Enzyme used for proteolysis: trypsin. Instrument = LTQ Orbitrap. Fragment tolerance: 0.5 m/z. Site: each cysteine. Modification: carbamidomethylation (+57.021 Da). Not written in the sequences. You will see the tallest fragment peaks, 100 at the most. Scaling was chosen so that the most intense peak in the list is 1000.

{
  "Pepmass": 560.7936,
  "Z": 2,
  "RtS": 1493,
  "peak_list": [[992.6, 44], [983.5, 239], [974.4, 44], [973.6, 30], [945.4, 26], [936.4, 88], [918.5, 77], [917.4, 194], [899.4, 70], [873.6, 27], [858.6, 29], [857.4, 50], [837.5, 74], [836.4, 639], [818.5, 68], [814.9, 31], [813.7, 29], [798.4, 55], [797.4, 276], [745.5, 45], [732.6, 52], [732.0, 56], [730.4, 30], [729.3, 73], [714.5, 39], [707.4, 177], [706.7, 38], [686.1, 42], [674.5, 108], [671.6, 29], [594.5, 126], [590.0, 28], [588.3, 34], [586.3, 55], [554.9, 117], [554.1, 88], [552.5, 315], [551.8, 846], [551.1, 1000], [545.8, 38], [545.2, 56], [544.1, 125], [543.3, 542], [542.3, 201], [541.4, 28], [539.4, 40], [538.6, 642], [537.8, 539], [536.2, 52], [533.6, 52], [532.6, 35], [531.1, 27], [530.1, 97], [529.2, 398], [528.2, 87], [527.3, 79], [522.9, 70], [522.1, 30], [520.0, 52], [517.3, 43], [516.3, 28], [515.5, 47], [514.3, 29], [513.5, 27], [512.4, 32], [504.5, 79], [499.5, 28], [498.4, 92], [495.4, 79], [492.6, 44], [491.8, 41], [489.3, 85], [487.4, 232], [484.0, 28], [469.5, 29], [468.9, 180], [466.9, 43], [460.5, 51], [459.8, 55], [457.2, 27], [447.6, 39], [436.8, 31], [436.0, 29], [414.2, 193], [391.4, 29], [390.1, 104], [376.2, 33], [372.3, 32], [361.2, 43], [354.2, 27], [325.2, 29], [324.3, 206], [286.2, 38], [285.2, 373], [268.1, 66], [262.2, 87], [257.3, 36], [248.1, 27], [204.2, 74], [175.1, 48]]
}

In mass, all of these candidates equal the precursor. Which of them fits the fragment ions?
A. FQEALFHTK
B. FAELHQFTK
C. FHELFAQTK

Choose C, FHELFAQTK. Compare the matched b and y ions: 7 for A, 8 for B and 17 for C.

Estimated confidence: 0.99
Labelled peaks:
| m/z | ion |
|---|---|
| 248.1 | y2 |
| 285.2 | b2 |
| 376.2 | y3 |
| 414.2 | b3 |
| 487.4 | y8++ |
| 527.3 | b4 |
| 551.8 | parent-H2O++ |
| 594.5 | y5 |
| 674.5 | b5 |
| 707.4 | y6 |
| 745.5 | b6 |
| 818.5 | y7-H2O |
| 836.4 | y7 |
| 837.5 | y7 iso1 |
| 873.6 | b7 |
| 973.6 | y8 |
| 974.4 | b8 |